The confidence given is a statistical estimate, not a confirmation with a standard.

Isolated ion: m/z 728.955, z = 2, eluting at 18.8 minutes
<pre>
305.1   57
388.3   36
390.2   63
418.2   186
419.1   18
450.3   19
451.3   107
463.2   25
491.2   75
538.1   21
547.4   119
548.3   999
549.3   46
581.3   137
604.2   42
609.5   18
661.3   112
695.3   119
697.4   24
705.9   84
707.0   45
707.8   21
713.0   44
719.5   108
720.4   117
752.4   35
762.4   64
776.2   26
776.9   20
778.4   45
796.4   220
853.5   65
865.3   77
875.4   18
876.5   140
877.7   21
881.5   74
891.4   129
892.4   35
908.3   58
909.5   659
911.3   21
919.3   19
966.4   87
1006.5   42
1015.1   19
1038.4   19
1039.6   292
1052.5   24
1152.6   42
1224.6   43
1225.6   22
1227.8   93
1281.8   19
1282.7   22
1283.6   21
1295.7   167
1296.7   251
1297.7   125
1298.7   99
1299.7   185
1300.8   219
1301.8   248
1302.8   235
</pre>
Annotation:
y1	451.3
y2	548.3
y3	661.3
y4	762.4
y5	876.5
y6	1039.6
b1	418.2
b2	581.3
b3	695.3
b4	796.4
b5	909.5
b6	1006.5
b4-H2O	778.4
b5-H2O	891.4
a1	390.2
a5	881.5
b1 13C	419.1
y2 13C	549.3
Match: (itraq8)-LYNTLPK(itraq8)
Est. probability: 99%
PTMs: an iTRAQ 8-plex tag on the N-terminus and an iTRAQ 8-plex tag on K7
Formula: C54[13C]14H113N15[15N]2O17
Explained intensity: 52%
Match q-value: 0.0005
Order not fixed by the main ion series: none

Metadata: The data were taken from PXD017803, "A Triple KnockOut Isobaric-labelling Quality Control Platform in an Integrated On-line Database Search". Sample origin: Saccharomyces cerevisiae. Peptides were generated by digestion with trypsin. Spectra were acquired by CID fragmentation. Fragment masses are of low resolution, good to about 0.5 m/z.